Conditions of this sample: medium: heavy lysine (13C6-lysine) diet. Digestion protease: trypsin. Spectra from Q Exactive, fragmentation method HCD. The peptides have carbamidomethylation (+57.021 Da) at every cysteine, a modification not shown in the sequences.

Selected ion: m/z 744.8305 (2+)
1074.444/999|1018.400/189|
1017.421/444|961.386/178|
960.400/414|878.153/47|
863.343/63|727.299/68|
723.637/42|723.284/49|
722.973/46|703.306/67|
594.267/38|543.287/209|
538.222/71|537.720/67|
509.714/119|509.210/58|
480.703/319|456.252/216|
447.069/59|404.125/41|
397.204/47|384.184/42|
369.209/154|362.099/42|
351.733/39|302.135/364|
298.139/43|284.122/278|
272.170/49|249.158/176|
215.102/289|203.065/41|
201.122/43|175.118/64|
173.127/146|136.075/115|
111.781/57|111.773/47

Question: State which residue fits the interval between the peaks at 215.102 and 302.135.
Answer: The distance between the peaks is 87.033, which fits the residue mass of serine (S), 87.032.

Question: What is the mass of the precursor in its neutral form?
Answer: In daltons, 1487.646, from (m/z − 1.00728) × 2.

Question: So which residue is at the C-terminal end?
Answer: Arginine, i.e. R.

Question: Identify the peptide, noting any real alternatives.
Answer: VDSLGGPCCSPSPR, 0.99

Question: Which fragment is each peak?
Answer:
175.118,y1 +R
272.170,y2 +P
456.252,y4 +PS
543.287,y5 +S
703.306,y6 +C
863.343,y7 +C
960.400,y8 +P
480.703,y8^2+
1017.421,y9 +G
509.210,y9^2+
1074.444,y10 +G
537.720,y10^2+
594.267,y11^2+ +L
215.102,b2 +VD
302.135,b3 +S
284.122,b3-H2O
397.204,b4-H2O
173.127,SL-CO internal
201.122,SL internal
203.065,DS internal
538.222,y10^2+ iso1

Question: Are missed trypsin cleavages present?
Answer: There are none.

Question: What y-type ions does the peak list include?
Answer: y1, y2, y4, y5, y6, y7, y8, y9, y10 and y11.